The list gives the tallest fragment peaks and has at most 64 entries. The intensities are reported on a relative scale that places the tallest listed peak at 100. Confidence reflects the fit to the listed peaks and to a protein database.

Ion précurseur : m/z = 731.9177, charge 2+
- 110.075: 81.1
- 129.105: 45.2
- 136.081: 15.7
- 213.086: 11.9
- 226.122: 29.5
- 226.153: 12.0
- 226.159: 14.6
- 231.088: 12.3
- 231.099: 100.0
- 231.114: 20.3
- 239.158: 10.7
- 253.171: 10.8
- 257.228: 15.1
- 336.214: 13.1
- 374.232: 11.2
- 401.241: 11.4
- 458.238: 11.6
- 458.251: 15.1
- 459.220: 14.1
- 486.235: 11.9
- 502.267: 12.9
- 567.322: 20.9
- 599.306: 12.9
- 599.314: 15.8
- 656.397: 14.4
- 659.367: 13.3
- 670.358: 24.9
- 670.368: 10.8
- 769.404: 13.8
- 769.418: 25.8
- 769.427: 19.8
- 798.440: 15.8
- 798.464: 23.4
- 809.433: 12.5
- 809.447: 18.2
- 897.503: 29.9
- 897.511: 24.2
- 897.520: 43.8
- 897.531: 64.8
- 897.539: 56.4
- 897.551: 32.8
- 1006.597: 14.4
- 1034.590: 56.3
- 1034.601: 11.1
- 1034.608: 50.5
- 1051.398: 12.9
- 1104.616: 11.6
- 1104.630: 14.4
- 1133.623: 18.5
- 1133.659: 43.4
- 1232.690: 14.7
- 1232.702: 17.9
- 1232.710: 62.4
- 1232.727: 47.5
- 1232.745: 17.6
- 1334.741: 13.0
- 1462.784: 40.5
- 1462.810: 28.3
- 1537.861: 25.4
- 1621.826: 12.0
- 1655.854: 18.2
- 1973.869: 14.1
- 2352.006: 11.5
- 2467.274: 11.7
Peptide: KPPQYIAVHVVPD (confidence 90%)
Chemical formula: C69H107N17O18; Share of listed intensity explained: 33%; Protein's organism: Homo sapiens; Neutral mass: 1461.821 Da; Stretches of unproven order: P3-A7, P12-D13
Peak annotations: 231.099 is y2, 1334.741 is y12, 226.153 is b2, 798.440 is b7, 897.520 is b8, 1034.590 is b9, 1133.659 is b10, 567.322 is b10++, 1232.710 is b11, 213.086 is y2-H2O, 659.367 is y12-NH3++, 656.397 is b12-H2O++, 1006.597 is a9, 1462.810 is precursor, 486.235 is PPQY internal, 502.267 is PQYI internal, 599.314 is PPQYI internal, 670.358 is PPQYIA internal

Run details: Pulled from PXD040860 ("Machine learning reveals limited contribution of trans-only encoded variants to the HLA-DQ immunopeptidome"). Species sampled: Homo sapiens. The sample: run type: fraction series; strain: IHW09100; material: HLA-homozygous B lymphoblastoid cells; medium: RPMI with 15% fetal bovine serum and sodium pyruvate; extract: HLA-DQ-bound peptides (SPVL3 antibody affinity eluate); fraction: RP-HPLC fraction 20. The peptides under study were measured in the absence of a protease digestion step. Run on TripleTOF 5600.